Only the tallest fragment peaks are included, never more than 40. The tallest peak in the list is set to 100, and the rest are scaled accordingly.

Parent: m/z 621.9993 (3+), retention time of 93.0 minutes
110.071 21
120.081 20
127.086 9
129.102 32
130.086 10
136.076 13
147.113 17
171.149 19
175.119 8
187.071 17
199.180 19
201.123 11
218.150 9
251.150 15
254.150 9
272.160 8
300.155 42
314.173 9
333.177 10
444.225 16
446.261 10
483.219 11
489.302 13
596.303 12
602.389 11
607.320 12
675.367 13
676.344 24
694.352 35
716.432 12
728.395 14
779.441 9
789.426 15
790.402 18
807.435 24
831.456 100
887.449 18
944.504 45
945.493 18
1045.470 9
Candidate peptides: {"HLIGADSLIGPDTQIGEK": "99%"}
Chemical formula: C81H134N22O28
Calculated mass: 1862.9738 Da
Mass error: +1.2 ppm
Intensity explained: 44%
Organism: Mus musculus
Observed mass: 1862.976 Da
Order not shown by the fragments: H1-L2, I3-D6, I9-G10, P11-D12, T13-Q14, G16-E17
Identified fragments:
internal IGE: 300.155
b7: 694.352
y1-H2O: 129.102
b7-H2O: 676.344
b8: 807.435
imm H: 110.071
y8: 887.449
y1: 147.113
y8++: 444.225
b8-H2O: 789.426
b2: 251.150
y6: 675.367
b6: 607.320
y4: 446.261
y1-NH3: 130.086
y3: 333.177
a8: 779.441

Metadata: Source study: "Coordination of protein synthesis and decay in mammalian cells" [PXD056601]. The sample material stems from Mus musculus. Peptides were produced with trypsin as the protease. Tandem mass spectra were obtained on Orbitrap Exploris 480 by means of HCD fragmentation.